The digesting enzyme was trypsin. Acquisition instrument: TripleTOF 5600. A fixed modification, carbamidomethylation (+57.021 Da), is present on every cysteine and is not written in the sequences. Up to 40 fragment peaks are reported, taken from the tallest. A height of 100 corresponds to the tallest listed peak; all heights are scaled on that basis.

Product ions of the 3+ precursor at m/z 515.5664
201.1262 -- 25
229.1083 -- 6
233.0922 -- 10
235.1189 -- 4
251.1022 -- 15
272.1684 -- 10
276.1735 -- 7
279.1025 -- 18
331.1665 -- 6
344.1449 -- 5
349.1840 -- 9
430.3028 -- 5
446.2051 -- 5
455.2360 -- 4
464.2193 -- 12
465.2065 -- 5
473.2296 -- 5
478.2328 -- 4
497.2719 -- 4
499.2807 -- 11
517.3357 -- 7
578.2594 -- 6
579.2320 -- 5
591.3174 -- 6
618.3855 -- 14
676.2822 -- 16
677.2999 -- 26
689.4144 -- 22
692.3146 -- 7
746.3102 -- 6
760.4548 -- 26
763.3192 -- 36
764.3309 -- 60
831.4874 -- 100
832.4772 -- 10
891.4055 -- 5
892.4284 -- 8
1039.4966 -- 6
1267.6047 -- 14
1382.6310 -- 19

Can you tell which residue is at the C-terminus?
Arginine, written R.

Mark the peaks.
349.1840 (y3), 579.2320 (y5), 676.2822 (y6), 763.3192 (y7), 891.4055 (y8), 446.2051 (y8^2), 279.1025 (b2), 331.1665 (y3-H2O), 251.1022 (a2), 344.1449 (internal DLD)

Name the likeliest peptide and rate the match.
YDLDFKSPDDSSR (99%)

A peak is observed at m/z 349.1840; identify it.
The ion at m/z 349.1840 is y3, corresponding to the last 3 residues (SSR), charge 1+.